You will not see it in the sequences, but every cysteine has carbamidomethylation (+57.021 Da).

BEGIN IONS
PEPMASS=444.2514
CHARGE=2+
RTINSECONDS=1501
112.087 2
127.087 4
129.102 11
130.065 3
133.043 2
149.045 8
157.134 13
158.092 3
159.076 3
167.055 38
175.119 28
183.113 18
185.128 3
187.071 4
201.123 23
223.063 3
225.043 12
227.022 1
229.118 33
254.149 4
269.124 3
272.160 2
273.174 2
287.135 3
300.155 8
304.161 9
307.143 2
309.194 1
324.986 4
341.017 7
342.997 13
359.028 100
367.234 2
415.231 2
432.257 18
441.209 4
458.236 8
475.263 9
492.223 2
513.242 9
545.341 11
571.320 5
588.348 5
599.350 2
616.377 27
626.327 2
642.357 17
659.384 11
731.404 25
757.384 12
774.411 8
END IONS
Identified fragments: 175.119 y1+, 304.161 y2+, 475.263 y3+, 588.348 y4+, 659.384 y5+, 774.411 y6+, 229.118 b2+, 300.155 b3+, 158.092 y1-NH3+, 287.135 y2-NH3+, 458.236 y3-NH3+, 571.320 y4-NH3+, 642.357 y5-NH3+, 757.384 y6-NH3+, 201.123 a2+, 272.160 a3+, 112.087 R-NH3 immonium
Candidate peptides:
- LDALK(+43.01)ER, 90%
Molecular formula: C37H66N12O13 | Theoretical neutral mass: 886.4872 Da | Bonds covered: 6 of 6 | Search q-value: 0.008 | Observed mass: 886.488 Da | Residues the ladder does not order: none

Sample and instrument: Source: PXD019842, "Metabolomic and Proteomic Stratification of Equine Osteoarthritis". The sample was prepared from Equus caballus. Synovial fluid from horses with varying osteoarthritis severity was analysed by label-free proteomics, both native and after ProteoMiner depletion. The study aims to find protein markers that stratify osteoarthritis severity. Digestion was done with trypsin. Instrument of acquisition: Q Exactive.